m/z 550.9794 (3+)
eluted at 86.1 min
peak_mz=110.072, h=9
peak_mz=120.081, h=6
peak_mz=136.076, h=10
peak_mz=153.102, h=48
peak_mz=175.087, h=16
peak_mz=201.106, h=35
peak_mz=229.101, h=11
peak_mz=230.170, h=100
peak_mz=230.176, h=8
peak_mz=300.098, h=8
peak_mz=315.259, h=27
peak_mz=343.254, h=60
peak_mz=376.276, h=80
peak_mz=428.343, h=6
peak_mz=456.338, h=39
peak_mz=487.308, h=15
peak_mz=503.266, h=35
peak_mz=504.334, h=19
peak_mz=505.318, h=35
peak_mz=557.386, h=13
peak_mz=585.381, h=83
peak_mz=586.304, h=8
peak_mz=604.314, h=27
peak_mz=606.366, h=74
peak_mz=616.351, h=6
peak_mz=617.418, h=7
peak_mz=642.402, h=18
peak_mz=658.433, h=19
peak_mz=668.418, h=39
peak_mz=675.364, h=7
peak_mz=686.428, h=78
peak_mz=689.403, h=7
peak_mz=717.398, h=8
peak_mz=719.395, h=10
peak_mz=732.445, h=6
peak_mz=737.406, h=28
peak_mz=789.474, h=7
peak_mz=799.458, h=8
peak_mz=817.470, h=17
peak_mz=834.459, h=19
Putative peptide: (tmt)-IIETMPMTEK(tmt)
Match probability: 99%
Alternative assignments: none close
Molecular formula: C67[13C]8H129N13[15N]2O21S2
Mass error: +1.6 ppm
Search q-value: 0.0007
Species: Homo sapiens
Observed mass: 1649.916 Da
Identified fragments: 201.106 is internal MP-CO | 229.101 is internal MP | 230.170 is whole tag | 315.259 is a1 | 343.254 is b1 | 376.276 is y1 | 428.343 is a2 | 456.338 is b2 | 487.308 is y2-H2O | 505.318 is y2 | 557.386 is a3 | 585.381 is b3 | 606.366 is y3 | 658.433 is a4 | 668.418 is b4-H2O | 686.428 is b4 | 719.395 is y4-H2O | 737.406 is y4 | 789.474 is a5 | 799.458 is b5-H2O | 817.470 is b5 | 834.459 is y5

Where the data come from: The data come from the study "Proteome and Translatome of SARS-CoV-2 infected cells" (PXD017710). Taxonomy: Homo sapiens. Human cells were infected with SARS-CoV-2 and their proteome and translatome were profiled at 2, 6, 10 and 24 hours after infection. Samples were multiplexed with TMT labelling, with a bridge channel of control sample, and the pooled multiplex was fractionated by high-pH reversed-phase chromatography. Recorded for this sample: run type: fraction series; material: cells; fraction: 5. The peptides come from proteins digested with trypsin. The instrument in this experiment was Q Exactive HF; ions were fragmented by HCD.